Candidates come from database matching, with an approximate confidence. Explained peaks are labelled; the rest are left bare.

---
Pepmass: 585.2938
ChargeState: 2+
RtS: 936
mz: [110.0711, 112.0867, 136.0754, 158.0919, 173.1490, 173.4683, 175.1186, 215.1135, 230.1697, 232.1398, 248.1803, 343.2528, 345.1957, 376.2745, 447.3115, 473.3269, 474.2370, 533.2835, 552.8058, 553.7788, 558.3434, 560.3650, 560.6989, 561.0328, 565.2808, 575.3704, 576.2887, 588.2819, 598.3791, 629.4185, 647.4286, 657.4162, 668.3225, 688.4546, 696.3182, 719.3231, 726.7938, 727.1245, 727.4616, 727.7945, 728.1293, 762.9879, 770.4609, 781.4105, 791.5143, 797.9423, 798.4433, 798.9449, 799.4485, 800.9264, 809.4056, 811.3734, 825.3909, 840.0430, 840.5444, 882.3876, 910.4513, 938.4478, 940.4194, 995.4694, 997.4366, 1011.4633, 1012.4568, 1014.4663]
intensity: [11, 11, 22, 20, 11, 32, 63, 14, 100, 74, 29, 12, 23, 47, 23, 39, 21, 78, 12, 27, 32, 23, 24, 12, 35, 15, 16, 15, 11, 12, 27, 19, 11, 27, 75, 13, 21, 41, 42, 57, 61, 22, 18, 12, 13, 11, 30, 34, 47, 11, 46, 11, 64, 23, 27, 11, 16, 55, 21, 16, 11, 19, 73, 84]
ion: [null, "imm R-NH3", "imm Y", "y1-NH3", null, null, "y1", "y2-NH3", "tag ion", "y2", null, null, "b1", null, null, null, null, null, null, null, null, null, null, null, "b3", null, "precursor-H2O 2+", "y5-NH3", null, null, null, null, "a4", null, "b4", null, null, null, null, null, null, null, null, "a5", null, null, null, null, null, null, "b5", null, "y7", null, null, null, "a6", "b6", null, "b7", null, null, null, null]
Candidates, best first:
1) (tmt)-DGYMIEGR 99%
PTMs: a TMT 6/10/11-plex tag on the N-terminus
Elemental formula: C47[13C]4H81N12[15N]O16S
Calculated monoisotopic mass: 1168.5749 Da
Precursor mass error: -1.6 ppm
Explained intensity: 36%
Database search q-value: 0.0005
Protein: Mitochondrial division protein 1 (CTHT_0034530, G0S6D5)
Protein positions: 757-764
Organism: Chaetomium thermophilum
Neutral mass: 1168.573 Da
Residues whose order the peaks leave open: G2-Y3

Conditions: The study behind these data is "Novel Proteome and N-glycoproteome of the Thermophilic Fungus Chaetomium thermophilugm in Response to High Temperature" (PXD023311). Derived from Thermochaetoides thermophila. The sample: strain: CGMCC 3.17990; material: mycelium; medium: CCM medium; time: 3 days growth; temperature: 30, 50 and 55 °C mixed in one TMT set; fraction: 6. Digestion protease: trypsin. Spectra were recorded on Q Exactive Plus using HCD fragmentation.